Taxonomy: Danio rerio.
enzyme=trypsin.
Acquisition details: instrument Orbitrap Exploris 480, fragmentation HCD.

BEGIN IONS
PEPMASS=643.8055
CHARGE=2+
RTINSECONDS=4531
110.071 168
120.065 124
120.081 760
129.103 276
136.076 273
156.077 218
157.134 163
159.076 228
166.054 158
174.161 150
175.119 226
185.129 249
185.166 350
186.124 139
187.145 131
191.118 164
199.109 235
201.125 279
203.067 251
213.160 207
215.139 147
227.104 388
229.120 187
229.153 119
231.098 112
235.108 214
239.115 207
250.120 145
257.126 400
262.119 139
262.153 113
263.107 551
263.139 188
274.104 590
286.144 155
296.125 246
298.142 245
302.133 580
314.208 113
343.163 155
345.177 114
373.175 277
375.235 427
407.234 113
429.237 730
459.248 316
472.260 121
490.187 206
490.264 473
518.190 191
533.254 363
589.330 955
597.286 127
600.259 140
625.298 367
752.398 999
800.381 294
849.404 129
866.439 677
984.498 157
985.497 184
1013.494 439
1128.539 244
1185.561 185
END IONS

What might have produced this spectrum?
TGDFNYVDISR (0.99)

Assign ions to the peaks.
y6 752.398; y5 589.330; imm. F 120.081; y7 866.439; b3 274.104; y4 490.264; y8 1013.494; y3 375.235; imm. Y 136.076; y9 1128.539; b2 159.076; y1 175.119; b5-NH3 518.190; y10 1185.561; y7-NH3 849.404; y4-H2O 472.260; y2 262.153

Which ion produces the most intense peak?
The peak at m/z 752.398 is assigned to y6, which represents the last 6 residues (YVDISR), charge 1+.